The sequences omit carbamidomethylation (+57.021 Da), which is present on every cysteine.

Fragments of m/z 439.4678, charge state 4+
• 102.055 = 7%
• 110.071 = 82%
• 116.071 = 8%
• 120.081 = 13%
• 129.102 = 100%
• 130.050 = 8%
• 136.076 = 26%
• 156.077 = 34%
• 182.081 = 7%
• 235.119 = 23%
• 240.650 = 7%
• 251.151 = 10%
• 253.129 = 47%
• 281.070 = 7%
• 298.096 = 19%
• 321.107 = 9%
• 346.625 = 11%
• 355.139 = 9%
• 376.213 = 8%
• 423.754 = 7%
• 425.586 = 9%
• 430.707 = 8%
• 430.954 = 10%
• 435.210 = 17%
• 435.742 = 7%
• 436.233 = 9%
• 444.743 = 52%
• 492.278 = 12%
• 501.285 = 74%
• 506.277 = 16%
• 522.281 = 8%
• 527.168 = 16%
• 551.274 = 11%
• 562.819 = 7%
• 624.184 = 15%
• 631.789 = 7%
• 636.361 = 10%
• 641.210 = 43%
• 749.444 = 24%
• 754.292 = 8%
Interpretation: CHDNNIIHRDVKPH
Chance of being right: 0.99
Mass error: -0.6 ppm
Share of listed intensity explained: 62%
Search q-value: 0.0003
Protein match: Peripheral plasma membrane protein CASK (CASK, O14936)
Protein's organism: Homo sapiens
Identified fragments:
mz,ion
156.077,y1
253.129,y2
240.650,y4^2
376.213,y6^2
444.743,y7^2
501.285,y8^2
298.096,b2
527.168,b4
641.210,b5
321.107,b5^2
754.292,b6
235.119,y2-H2O
435.742,y7-H2O^2
436.233,y7-NH3^2
492.278,y8-H2O^2
624.184,b5-NH3
435.210,prec-NH3^4
251.151,internal IH
522.281,internal IHRD
110.071,imm. H

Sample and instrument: Organism: Homo sapiens. Experimental condition: material: prefrontal cortex, sarkosyl-insoluble filament extract; clinical group: FTLD-TDP type C; extract: sarkosyl-insoluble, chymotrypsin digest; fraction: 2. Protease for the digest: chymotrypsin. The mass spectrometer used was Q Exactive Plus, with HCD as the fragmentation method.